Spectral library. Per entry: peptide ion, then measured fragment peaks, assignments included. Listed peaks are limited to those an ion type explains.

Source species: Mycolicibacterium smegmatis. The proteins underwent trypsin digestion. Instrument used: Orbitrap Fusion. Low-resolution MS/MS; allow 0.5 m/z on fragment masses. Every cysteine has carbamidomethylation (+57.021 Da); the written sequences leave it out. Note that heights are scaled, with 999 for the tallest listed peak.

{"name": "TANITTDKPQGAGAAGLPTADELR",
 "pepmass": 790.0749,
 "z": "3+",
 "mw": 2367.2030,
 "mass": [145.1,173.0,175.1,287.2,288.2,401.4,501.2,603.4,801.4,802.4,971.4,972.5,985.0,1041.9,1042.6],
 "I": [221,142,168,289,160,250,95,84,999,362,281,116,137,96,219],
 "ann": ["a2","b2","y1","b3","y2","y7++","b5","y5","y7","y7 M+1","y9","y9 M+1","y20++","y21++","y10"]}
Certainty: confident

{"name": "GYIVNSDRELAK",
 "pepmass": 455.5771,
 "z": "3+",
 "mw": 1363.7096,
 "mass": [129.1,130.1,136.1,147.1,193.1,218.3,221.1,331.2,466.8,516.5,572.7,818.4,819.4,915.5,932.5,933.6,1031.6],
 "I": [203,231,988,266,999,114,137,57,209,324,96,134,55,62,357,151,74],
 "ann": ["y1-H2O","y1-NH3","imm(Y)","y1","a2","y2","b2","y3","y8++","y9++","y10++","y7","y7 M+1","y8-NH3","y8","y8 M+1","y9"]}
Certainty: confident